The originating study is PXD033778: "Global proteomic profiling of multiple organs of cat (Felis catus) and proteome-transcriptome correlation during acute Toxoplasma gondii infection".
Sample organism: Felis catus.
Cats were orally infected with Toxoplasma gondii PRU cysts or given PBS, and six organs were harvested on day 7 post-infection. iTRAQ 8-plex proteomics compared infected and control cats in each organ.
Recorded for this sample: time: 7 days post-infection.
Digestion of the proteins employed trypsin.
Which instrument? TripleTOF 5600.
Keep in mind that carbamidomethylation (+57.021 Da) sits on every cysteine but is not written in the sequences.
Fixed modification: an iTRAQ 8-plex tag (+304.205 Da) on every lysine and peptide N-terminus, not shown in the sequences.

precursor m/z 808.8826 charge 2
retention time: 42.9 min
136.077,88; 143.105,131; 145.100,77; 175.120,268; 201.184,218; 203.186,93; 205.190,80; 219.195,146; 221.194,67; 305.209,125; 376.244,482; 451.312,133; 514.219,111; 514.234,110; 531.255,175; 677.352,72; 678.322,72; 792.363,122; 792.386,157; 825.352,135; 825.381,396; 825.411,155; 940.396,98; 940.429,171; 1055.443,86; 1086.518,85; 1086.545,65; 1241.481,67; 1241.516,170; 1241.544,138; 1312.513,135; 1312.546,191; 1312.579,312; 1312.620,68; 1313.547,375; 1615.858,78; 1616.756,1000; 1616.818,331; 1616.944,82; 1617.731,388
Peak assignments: 175.120 = y1, 531.255 = y5, 678.322 = y6, 825.381 = y7, 940.429 = y8, 1055.443 = y9, 1241.516 = y10, 376.244 = b1, 677.352 = b3, 792.386 = b4, 1086.518 = b6, 514.219 = y5-NH3, 1616.756 = prec
Hits:
#1 AWDDFFPGSDR	99%
Modified residues: only the fixed ones; Chemical formula: C67[13C]7H101N18[15N]O22; Error: -4.2 ppm; Bonds covered: 7 of 10; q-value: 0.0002; From protein: PRA1 family protein (ARL6IP5, A0ABI7W5B2); Protein positions: 10-20; Taxon: Felis catus; Measured neutral mass: 1615.751 Da; Order not shown by the fragments: P7-D10